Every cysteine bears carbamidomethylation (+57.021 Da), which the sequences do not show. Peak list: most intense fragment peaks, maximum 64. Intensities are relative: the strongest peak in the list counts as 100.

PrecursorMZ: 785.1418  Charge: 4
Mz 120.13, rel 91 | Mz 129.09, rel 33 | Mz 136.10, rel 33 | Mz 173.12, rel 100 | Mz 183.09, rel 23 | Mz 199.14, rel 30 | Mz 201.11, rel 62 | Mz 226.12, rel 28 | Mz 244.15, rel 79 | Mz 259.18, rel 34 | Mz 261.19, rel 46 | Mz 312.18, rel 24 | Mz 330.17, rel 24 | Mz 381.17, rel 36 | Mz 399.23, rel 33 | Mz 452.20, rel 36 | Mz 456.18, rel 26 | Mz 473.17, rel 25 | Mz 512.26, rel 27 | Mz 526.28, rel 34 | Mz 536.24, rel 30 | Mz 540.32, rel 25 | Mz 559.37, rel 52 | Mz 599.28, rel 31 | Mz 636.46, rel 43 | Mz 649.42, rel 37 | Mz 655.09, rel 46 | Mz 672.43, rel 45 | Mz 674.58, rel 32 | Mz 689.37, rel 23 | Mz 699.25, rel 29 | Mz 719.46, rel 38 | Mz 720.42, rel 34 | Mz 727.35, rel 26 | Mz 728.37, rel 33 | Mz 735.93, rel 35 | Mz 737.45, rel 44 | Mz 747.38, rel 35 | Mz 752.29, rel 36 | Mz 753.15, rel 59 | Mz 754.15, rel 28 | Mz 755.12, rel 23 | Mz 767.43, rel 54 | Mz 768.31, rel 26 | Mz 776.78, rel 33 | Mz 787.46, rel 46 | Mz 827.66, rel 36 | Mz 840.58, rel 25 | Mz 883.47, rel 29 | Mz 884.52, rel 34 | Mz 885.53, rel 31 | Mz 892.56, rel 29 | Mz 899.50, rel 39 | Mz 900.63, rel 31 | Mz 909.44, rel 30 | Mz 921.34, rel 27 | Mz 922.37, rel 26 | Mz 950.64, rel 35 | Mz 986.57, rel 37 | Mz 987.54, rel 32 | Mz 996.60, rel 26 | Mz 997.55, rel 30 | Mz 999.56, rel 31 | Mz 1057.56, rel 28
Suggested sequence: no confident match

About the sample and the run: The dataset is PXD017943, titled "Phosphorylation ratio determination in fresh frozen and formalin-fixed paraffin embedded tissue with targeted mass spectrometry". The sample originates from Homo sapiens. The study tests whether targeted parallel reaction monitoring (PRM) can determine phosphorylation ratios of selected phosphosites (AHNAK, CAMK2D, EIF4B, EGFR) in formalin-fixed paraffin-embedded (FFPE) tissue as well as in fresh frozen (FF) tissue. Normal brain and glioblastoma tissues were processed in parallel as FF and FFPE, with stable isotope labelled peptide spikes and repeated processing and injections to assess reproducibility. Spectra were acquired on Orbitrap Fusion Lumos. MS2 resolution: low (0.5 m/z tolerance).